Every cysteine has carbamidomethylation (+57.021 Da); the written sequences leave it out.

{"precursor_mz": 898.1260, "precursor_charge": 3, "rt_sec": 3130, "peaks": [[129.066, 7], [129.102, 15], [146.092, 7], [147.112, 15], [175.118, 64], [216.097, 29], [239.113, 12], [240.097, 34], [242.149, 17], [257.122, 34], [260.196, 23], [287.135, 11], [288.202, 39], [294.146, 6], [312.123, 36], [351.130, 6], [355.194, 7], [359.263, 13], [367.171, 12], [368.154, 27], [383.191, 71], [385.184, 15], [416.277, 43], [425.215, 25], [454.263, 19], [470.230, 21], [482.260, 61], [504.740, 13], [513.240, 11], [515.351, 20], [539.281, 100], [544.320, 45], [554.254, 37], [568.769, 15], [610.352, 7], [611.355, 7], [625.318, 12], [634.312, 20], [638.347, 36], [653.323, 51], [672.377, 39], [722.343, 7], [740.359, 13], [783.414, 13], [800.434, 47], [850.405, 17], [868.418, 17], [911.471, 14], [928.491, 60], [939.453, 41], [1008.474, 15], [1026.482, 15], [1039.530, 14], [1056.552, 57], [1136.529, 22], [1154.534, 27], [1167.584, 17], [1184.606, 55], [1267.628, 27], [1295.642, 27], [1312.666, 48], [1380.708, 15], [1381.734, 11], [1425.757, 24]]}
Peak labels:
| m/z | ion |
|---|---|
| 175.118 | y1+ |
| 288.202 | y2+ |
| 544.320 | y4+ |
| 672.377 | y5+ |
| 800.434 | y6+ |
| 928.491 | y7+ |
| 1056.552 | y8+ |
| 1184.606 | y9+ |
| 1312.666 | y10+ |
| 1425.757 | y11+ |
| 425.215 | b4+ |
| 554.254 | b5+ |
| 653.323 | b6+ |
| 740.359 | b7+ |
| 868.418 | b8+ |
| 939.453 | b9+ |
| 470.230 | b9++ |
| 1026.482 | b10+ |
| 1154.534 | b11+ |
| 1267.628 | b12+ |
| 634.312 | b12++ |
| 1380.708 | b13+ |
| 783.414 | y6-NH3+ |
| 911.471 | y7-NH3+ |
| 1039.530 | y8-NH3+ |
| 1167.584 | y9-NH3+ |
| 1295.642 | y10-NH3+ |
| 722.343 | b7-H2O+ |
| 850.405 | b8-H2O+ |
| 1008.474 | b10-H2O+ |
| 504.740 | b10-H2O++ |
| 1136.529 | b11-H2O+ |
| 568.769 | b11-H2O++ |
| 625.318 | b12-H2O++ |
| 216.097 | int SQ |
| 242.149 | int QL |
| 257.122 | int QQ |
| 287.135 | int SQA |
| 385.184 | int QQQ |
| 513.240 | int QQQQ |
Assignment: SSHIEVSQASQLLQQQQQQQQLR
ID confidence: 0.99
Molecular formula: C111H186N38O40; Precursor error: -4.7 ppm; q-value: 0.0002; Source protein: Nuclear receptor corepressor 1 (Ncor1, Q5RIM6); Protein positions: 45-67; Protein's organism: Mus musculus; Neutral mass: 2691.356 Da

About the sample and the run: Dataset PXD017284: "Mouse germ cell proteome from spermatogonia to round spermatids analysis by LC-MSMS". Derived from Mus musculus. Experimental condition: material: male germ cells; fraction: fraction 4. The protein sample was treated with trypsin for digestion. Mass spectrometer: Q Exactive HF. Fragmentation method: HCD.